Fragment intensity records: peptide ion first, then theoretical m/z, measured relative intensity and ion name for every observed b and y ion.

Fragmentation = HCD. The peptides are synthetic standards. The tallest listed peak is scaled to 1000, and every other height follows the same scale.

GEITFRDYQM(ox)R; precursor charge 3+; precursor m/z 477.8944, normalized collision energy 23
[175.119, 4] <y1>
[187.071, 181] <b2>
[300.155, 34] <b3>
[307.142, 2] <y4 2+>
[322.154, 6] <y2>
[401.203, 23] <b4>
[410.203, 9] <b7 2+>
[442.706, 23] <y6 2+>
[450.213, 11] <y3>
[516.240, 179] <y7 2+>
[566.764, 822] <y8 2+>
[613.276, 11] <y4>
[623.306, 1000] <y9 2+>
[687.827, 1] <y10 2+>
[728.303, 9] <y5>

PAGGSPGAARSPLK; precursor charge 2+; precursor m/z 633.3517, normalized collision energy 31
[147.113, 83] <y1>
[169.097, 248] <b2>
[226.119, 94] <b3>
[283.140, 107] <b4>
[357.250, 41] <y3>
[370.172, 370] <b5>
[444.282, 33] <y4>
[448.769, 154] <y9 2+>
[455.230, 11] <b11 2+>
[467.225, 28] <b6>
[492.285, 37] <y10 2+>
[503.757, 7] <b12 2+>
[520.796, 12] <y11 2+>
[549.307, 302] <y12 2+>
[560.299, 118] <b13 2+>
[584.825, 270] <y13 2+>
[595.283, 7] <b8>
[600.383, 33] <y5>
[666.321, 10] <b9>
[671.420, 68] <y6>
[742.457, 22] <y7>
[799.478, 91] <y8>
[822.422, 25] <b10>
[896.531, 1000] <y9>
[909.454, 34] <b11>
[983.563, 110] <y10>
[1040.585, 73] <y11>
[1097.606, 358] <y12>
[1119.591, 75] <b13>
[1168.643, 148] <y13>

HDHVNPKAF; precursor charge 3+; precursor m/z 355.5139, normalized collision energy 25
[166.086, 1000] <y1>
[183.113, 623] <y3 2+>
[195.580, 193] <b3 2+>
[237.123, 69] <y2>
[245.114, 109] <b4 2+>
[253.093, 274] <b2>
[302.135, 553] <b5 2+>
[365.218, 179] <y3>
[390.152, 829] <b3>
[414.709, 91] <b7 2+>
[450.228, 459] <b8 2+>
[462.271, 670] <y4>
[489.220, 201] <b4>
[576.314, 270] <y5>
[603.263, 253] <b5>